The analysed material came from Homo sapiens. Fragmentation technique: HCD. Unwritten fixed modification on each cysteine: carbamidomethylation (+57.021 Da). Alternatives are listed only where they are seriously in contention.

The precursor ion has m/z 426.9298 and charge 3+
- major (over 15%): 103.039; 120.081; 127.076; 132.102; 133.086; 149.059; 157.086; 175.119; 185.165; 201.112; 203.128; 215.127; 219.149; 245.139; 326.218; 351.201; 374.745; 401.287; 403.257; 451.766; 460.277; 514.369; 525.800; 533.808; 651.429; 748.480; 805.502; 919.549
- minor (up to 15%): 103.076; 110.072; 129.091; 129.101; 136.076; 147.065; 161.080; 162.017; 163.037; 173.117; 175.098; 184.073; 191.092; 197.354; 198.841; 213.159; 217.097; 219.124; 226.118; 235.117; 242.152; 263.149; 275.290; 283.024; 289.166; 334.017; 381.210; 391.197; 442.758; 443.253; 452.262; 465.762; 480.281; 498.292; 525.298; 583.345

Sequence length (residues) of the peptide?
11 residues.

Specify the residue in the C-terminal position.
Residue: arginine (R).

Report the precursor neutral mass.
Applying (m/z − 1.00728) × 3 yields 1277.768 Da.

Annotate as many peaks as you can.
  175.119 y1
  401.287 y3
  514.369 y4
  651.429 y5
  326.218 y5(2+)
  748.480 y6
  374.745 y6(2+)
  805.502 y7
  403.257 y7(2+)
  919.549 y8
  460.277 y8(2+)
  533.808 y9(2+)
  583.345 y10(2+)
  213.159 b2
  451.766 y8-NH3(2+)
  525.298 y9-NH3(2+)
  185.165 a2
  235.117 int(PH)
  110.072 immonium H
  120.081 immonium F

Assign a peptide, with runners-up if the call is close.
* IVFNGPHLLLR (very high, 99%)

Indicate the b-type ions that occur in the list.
b2.